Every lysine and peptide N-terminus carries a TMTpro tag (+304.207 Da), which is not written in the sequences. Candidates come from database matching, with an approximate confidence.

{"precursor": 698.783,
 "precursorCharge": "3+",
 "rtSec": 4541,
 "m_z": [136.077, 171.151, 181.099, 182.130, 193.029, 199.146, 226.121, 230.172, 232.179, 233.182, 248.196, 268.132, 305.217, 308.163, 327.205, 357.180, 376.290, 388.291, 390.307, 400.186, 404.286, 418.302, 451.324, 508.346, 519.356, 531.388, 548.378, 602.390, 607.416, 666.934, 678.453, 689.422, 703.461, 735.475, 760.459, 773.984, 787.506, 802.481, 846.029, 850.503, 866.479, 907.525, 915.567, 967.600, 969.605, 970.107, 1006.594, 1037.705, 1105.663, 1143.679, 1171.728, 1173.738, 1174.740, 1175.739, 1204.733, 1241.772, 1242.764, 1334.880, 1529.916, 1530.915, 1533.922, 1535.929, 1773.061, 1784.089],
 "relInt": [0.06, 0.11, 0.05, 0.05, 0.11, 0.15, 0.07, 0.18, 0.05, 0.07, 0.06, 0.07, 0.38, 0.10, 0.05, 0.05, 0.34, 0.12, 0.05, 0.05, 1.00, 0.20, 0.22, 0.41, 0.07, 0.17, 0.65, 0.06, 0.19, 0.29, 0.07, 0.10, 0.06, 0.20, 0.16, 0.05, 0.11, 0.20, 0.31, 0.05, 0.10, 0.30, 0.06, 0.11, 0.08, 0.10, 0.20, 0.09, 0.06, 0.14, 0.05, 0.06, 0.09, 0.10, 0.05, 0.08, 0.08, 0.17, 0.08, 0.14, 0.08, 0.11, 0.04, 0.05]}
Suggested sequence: VPTSAPSLGKPK [99%]
PTMs: only the fixed ones
Calculated mass: 2093.3030 Da
Matched intensity: 42%
Bonds covered: 7 of 11
From protein: Nck-associated protein 5-like (Nckap5l, Q6GQX2)
Annotated peaks: 451.324: y1; 548.378: y2; 1037.705: y4; 519.356: y4^2; 1334.880: y7; 703.461: y8^2; 846.029: y11^2; 404.286: b1; 602.390: b3; 689.422: b4; 760.459: b5; 773.984: b10^2; 376.290: a1; 357.180: int. PTSA; 787.506: int. PSLGK; 305.217: tag ion

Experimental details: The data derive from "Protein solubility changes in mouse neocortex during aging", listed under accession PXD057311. The biological material was derived from Mus musculus. The study examines how protein solubility changes in mouse neocortex during aging, profiling the insoluble proteome (insolubilome) as a readout of proteostasis. Neocortex tissue fractions from mice of different ages were labelled with 18-plex TMT, pooled and fractionated, so every run contains all conditions. Experimental condition: run type: fraction series; material: neocortex; fraction: basic pH fraction 30. Proteins were proteolysed with trypsin. Acquisition: HCD on Orbitrap Exploris 480.